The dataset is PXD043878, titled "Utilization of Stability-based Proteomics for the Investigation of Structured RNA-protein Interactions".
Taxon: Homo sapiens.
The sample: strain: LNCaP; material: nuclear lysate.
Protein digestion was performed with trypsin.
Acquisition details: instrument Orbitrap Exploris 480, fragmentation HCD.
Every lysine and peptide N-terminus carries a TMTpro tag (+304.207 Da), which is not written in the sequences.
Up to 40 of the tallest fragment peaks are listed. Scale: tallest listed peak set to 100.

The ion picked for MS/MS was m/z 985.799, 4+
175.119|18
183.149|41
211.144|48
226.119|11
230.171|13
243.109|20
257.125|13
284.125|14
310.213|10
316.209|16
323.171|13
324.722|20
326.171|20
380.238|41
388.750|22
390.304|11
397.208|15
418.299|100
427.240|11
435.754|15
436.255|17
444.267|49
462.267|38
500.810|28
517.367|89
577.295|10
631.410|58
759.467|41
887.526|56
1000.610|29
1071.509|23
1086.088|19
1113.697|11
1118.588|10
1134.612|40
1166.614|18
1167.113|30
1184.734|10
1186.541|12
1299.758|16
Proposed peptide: LVNQQLLADPLVPPQLTIKDFYM[Oxidation]TDSISR
Certainty: 90%
PTMs: oxidation on M23 | Elemental formula: C166[13C]14H293N39[15N]4O52S | Intensity explained: 77% | Cleavages seen: 13 of 28 | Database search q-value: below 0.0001 | Protein match: NADH-ubiquinone oxidoreductase 75 kDa subunit, mitochondrial (NDUFS1, P28331) | Protein positions: 674-702 | Protein's organism: Homo sapiens | Stretches of unproven order: P10-V12, P13-T24, S26-S28
Peak labels: y1 = 175.119, internal PL-CO = 183.149, internal PL = 211.144, internal PQ = 226.119, internal NQ = 243.109, internal QQ = 257.125, internal ADP = 284.125, internal PLV = 310.213, internal PPQ = 323.171, internal DPL = 326.171, a1 = 390.304, internal LADP = 397.208, b1 = 418.299, internal PPQL = 436.255, y4 = 462.267, b2 = 517.367, y5 = 577.295, b3 = 631.410, b4 = 759.467, b5 = 887.526, b6 = 1000.610, y9-CH4SO = 1071.509, b7 = 1113.697, y17-CH4SO(2+) = 1134.612, y17(2+) = 1166.614, y17(2+) M+1 = 1167.113, b8 = 1184.734, y10-CH4SO = 1186.541, b9 = 1299.758